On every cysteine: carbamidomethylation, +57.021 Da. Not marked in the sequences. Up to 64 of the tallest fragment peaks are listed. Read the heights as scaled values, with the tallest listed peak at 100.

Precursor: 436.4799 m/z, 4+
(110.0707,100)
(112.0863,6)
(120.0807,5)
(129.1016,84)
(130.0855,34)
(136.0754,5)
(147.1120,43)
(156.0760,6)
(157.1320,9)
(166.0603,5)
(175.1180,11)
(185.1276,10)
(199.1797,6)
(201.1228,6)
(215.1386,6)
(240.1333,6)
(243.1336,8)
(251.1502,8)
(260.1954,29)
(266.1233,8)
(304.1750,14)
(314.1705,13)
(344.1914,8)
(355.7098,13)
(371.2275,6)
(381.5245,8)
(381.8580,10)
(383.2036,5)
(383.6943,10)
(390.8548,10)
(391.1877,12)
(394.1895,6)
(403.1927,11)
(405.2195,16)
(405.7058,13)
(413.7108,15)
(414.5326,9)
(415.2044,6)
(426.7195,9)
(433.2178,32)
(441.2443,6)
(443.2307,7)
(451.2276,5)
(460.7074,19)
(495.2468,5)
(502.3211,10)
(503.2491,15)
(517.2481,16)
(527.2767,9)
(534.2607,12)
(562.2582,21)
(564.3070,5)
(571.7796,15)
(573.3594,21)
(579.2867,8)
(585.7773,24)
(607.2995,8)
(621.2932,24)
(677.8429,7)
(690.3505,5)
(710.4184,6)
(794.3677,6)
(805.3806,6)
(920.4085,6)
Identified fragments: immonium H (110.0707) | immonium R-NH3 (112.0863) | immonium F (120.0807) | y1-H2O (129.1016) | y1-NH3 (130.0855) | y1 (147.1120) | internal AL-CO (157.1320) | internal AL (185.1276) | internal LE-CO (215.1386) | internal LE (243.1336) | internal LH (251.1502) | y2 (260.1954) | b2 (304.1750) | internal ALE (314.1705) | y6^2 (355.7098) | y3-H2O (371.2275) | b9^3 (390.8548) | b9^3 iso1 (391.1877) | b6-H2O^2 (394.1895) | b6^2 (403.1927) | a3 (405.2195) | b10^3 (414.5326) | b3-H2O (415.2044) | b3 (433.2178) | internal HALE (451.2276) | b7^2 (460.7074) | b12^3 (495.2468) | y4 (502.3211) | b8^2 (517.2481) | y9^2 (527.2767) | a4 (534.2607) | b4 (562.2582) | y5 (573.3594) | b9^2 (585.7773) | b10^2 (621.2932) | b11^2 (677.8429) | b5 (690.3505) | y6 (710.4184) | b6 (805.3806) | b7 (920.4085)
Sequences that fit:
1. RFEEKDDLHALEIK | secure
Elemental formula: C77H123N21O25; Monoisotopic mass: 1741.8999 Da; Backbone bonds with an ion: 12 of 13; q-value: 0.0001

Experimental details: Digestion of the proteins employed trypsin. Data were collected with HCD fragmentation on Orbitrap Exploris 480.